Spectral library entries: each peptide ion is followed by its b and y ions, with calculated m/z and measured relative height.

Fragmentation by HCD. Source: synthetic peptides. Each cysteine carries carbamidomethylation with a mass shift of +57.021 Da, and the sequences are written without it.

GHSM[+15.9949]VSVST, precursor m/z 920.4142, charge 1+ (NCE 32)
-----
    mz:195.09 rel:73.00 assignment:b2
    mz:282.12 rel:58.98 assignment:b3
    mz:429.16 rel:85.01 assignment:b4
    mz:528.22 rel:100.00 assignment:b5
    mz:615.26 rel:60.99 assignment:b6
    mz:714.32 rel:52.00 assignment:b7
    mz:801.36 rel:29.00 assignment:b8
-----

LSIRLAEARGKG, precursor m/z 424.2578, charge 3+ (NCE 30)
-----
    mz:201.12 rel:3.00 assignment:b2
    mz:244.65 rel:7.00 assignment:y5^2
    mz:479.28 rel:3.00 assignment:y9^2
    mz:488.29 rel:4.00 assignment:y5
    mz:535.83 rel:21.00 assignment:y10^2
    mz:579.34 rel:100.00 assignment:y11^2
    mz:598.37 rel:1.00 assignment:b11^2
    mz:617.34 rel:3.00 assignment:y6
    mz:688.37 rel:2.00 assignment:y7
    mz:783.47 rel:3.00 assignment:b7
    mz:801.46 rel:1.00 assignment:y8
-----

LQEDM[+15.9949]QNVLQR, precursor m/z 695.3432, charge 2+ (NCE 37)
-----
    mz:175.12 rel:72.71 assignment:y1
    mz:242.15 rel:92.04 assignment:b2
    mz:303.18 rel:62.50 assignment:y2
    mz:371.19 rel:10.23 assignment:b3
    mz:416.26 rel:100.00 assignment:y3
    mz:452.74 rel:2.27 assignment:y7^2
    mz:486.22 rel:4.54 assignment:b4
    mz:515.33 rel:42.04 assignment:y4
    mz:629.37 rel:59.08 assignment:y5
    mz:633.25 rel:2.27 assignment:b5
    mz:757.43 rel:45.46 assignment:y6
    mz:904.47 rel:13.64 assignment:y7
    mz:1019.49 rel:15.91 assignment:y8
    mz:1148.54 rel:23.86 assignment:y9
-----

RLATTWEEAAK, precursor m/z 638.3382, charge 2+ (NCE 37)
-----
    mz:147.11 rel:89.01 assignment:y1
    mz:218.15 rel:71.00 assignment:y2
    mz:270.19 rel:4.00 assignment:b2
    mz:289.19 rel:39.99 assignment:y3
    mz:341.23 rel:5.00 assignment:b3
    mz:365.21 rel:11.00 assignment:b6^2
    mz:418.23 rel:17.00 assignment:y4
    mz:429.73 rel:12.00 assignment:b7^2
    mz:442.28 rel:8.00 assignment:b4
    mz:494.25 rel:7.00 assignment:b8^2
    mz:529.77 rel:2.00 assignment:b9^2
    mz:543.32 rel:50.98 assignment:b5
    mz:547.27 rel:6.00 assignment:y5
    mz:729.40 rel:75.00 assignment:b6
    mz:733.35 rel:3.00 assignment:y6
    mz:834.40 rel:3.00 assignment:y7
    mz:858.45 rel:91.99 assignment:b7
    mz:935.45 rel:1.00 assignment:y8
    mz:987.49 rel:100.00 assignment:b8
    mz:1006.48 rel:3.00 assignment:y9
    mz:1058.53 rel:41.99 assignment:b9
    mz:1119.57 rel:2.00 assignment:y10
    mz:1129.56 rel:25.00 assignment:b10
-----